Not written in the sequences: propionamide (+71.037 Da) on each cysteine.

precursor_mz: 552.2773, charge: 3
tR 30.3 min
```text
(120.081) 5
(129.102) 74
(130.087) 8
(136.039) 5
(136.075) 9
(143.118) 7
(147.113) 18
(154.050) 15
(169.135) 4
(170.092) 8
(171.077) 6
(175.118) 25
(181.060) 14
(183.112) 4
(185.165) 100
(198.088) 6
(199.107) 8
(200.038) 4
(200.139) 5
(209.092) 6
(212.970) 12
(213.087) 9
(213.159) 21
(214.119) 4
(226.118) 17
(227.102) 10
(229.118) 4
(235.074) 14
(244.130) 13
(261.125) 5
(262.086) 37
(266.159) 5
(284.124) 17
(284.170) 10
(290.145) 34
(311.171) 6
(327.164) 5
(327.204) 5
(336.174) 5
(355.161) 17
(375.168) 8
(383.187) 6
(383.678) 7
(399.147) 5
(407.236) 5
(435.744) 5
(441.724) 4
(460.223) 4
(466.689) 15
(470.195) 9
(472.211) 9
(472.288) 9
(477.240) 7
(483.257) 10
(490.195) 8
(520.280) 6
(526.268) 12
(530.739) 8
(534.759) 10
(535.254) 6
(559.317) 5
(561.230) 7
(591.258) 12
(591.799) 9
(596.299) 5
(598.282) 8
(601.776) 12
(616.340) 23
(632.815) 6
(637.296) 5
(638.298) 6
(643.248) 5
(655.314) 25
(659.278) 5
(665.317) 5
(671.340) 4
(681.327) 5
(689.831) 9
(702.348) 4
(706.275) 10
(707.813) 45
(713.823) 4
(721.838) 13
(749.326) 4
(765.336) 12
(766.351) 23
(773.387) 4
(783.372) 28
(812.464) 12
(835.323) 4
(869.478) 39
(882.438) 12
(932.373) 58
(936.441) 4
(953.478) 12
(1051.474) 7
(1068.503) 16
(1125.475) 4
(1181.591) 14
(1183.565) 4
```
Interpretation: LVNM[+15.9949]LDAVQENQHK (confidence 0.99)
PTMs: oxidation on M4 | Molecular formula: C69H115N21O24S | Mass error: -2.6 ppm | Matched intensity: 39% | Cleavages seen: 11 of 13 | Protein: SDPR protein (CAVIN2, Q17QZ6) | Position in protein: 105-118 | Stretches of unproven order: L1-V2, N11-Q12
Assignments: 129.102 (y1-H2O), 130.087 (y1-NH3), 147.113 (y1), 185.165 (a2), 213.159 (b2), 266.159 (y2-H2O), 284.170 (y2), 327.204 (b3), 375.168 (internal NM[+15.9949]L), 383.187 (y6-H2O²⁺), 383.678 (y6-NH3²⁺), 441.724 (y7²⁺), 477.240 (y8²⁺), 490.195 (internal NM[+15.9949]LD), 526.268 (y4), 534.759 (y9²⁺), 637.296 (y5-H2O), 655.314 (y5), 702.348 (b6), 721.838 (y12²⁺), 766.351 (y6-NH3), 773.387 (b7), 783.372 (y6), 882.438 (y7), 936.441 (y8-NH3), 953.478 (y8), 1051.474 (y9-NH3), 1068.503 (y9), 1181.591 (y10)

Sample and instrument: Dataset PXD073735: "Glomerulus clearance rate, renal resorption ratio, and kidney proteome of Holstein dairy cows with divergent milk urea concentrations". Source organism: Bos taurus. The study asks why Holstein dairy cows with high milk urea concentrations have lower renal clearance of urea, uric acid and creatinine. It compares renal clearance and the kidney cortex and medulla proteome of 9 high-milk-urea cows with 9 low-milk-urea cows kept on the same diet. The proteins had been digested by trypsin. For these measurements the instrument was Q Exactive HF.